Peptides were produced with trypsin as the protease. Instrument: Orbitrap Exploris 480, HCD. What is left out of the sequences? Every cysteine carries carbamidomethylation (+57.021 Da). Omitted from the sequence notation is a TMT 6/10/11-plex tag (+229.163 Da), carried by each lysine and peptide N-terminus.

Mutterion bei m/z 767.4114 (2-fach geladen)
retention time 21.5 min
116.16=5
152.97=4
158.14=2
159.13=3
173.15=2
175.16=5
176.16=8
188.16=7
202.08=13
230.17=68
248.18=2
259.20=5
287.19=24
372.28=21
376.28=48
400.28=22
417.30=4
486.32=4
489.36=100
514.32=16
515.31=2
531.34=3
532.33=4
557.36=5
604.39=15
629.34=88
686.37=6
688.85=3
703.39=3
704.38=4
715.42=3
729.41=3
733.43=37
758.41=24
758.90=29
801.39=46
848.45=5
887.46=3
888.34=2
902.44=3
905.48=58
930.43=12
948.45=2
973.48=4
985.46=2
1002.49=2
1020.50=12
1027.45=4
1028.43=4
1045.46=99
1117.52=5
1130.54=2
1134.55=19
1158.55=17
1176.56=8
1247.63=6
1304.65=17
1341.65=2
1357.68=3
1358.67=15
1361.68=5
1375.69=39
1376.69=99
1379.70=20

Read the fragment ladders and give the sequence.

The precursor appears at m/z 767.4114 with charge 2+; its neutral mass is 1532.808 Da.

From the C-terminus, the y series, with water plus one proton (19.018) as its origin:
y1 376.28: +357.26 = K(+229.16)
y2 489.36: +113.08 = L/I
y3 604.39: +115.03 = D
y4 733.43: +129.04 = E
y5 848.45: +115.02 = D
y6 905.48: +57.03 = G
y7 1020.50: +115.02 = D
y8 1134.55: +114.05 = N
y9 1247.63: +113.08 = L/I
MH+ - last y ion: 286.19 = G with the terminal +229.16

b series, read from the N-terminus, starting from a proton (1.007):
b1 287.19: +286.18 = G with the terminal +229.16
b2 400.28: +113.09 = L/I
b3 514.32: +114.04 = N
b4 629.34: +115.02 = D
b5 686.37: +57.03 = G
b6 801.39: +115.02 = D
b7 930.43: +129.04 = E
b8 1045.46: +115.03 = D
b9 1158.55: +113.09 = L/I
From the last b ion to the whole peptide (MH+, less water): 357.25 = K(+229.16)

For the matched peptide, GINDGDEDIK, the calculated mass is 1532.809 Da. Telling L from I takes more than these masses.

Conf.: high
Peaks accounted for: 489.36 y2 | 1045.46 b8 | 629.34 b4 | 230.17 whole tag | 905.48 y6 | 376.28 y1 | 801.39 b6 | 733.43 y4 | 758.90 p-NH3++ | 758.41 p-H2O++ | 287.19 b1 | 400.28 b2 | 372.28 a2 | 1134.55 y8 | 1158.55 b9 | 514.32 b3 | 604.39 y3 | 930.43 b7 | 1020.50 y7 | 1247.63 y9 | 686.37 b5 | 1117.52 y8-NH3 | 848.45 y5 | 259.20 a1 | 1028.43 b8-NH3 | 486.32 a3 | 1027.45 b8-H2O | 715.42 y4-H2O | 887.46 y6-H2O | 902.44 a7 | 1130.54 a9 | 1002.49 y7-H2O